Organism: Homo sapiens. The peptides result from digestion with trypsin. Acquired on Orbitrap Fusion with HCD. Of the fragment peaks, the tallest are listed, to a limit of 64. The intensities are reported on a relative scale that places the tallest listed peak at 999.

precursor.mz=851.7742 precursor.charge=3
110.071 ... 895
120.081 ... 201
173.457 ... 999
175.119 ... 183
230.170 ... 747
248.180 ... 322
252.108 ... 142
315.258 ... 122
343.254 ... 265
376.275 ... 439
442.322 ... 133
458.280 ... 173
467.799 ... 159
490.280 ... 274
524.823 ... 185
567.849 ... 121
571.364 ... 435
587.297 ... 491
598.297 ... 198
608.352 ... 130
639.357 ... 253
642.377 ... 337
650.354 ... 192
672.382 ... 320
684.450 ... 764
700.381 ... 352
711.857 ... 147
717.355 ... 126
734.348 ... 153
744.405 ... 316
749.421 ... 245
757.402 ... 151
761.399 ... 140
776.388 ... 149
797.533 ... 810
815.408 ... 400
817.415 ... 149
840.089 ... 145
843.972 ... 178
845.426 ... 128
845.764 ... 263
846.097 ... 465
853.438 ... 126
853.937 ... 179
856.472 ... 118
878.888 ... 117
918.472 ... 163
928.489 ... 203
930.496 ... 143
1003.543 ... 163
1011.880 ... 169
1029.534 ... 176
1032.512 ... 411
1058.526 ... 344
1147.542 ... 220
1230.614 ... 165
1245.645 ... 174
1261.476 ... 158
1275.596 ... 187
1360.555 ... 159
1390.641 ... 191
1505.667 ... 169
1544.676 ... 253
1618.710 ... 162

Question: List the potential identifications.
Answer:
  (tmt)-WWDNLNHLNQFVDHEK(tmt) - very high

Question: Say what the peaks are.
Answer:
110.071  imm. H
120.081  imm. F
230.170  whole tag
376.275  y1
598.297  b7^2+
642.377  y3
711.857  b9^2+
717.355  b3
757.402  y4
845.764  precursor-H2O^3+
846.097  precursor-NH3^3+
853.438  y12-NH3^2+
853.937  y12-NH3^2+ 13C
856.472  y5
1003.543  y6
1058.526  b6
1245.645  y8
Further peaks fit a co-eluting peptide: (tmt)-EVLLLHNNDQDNALEDLMAR [z=3] - y1 175.119, b2 458.280, y4 490.280, b3 571.364, b4 684.450, y6 734.348, b5 797.533, y8 918.472, y9 1032.512, y10 1147.542, y11 1275.596, y14 1618.710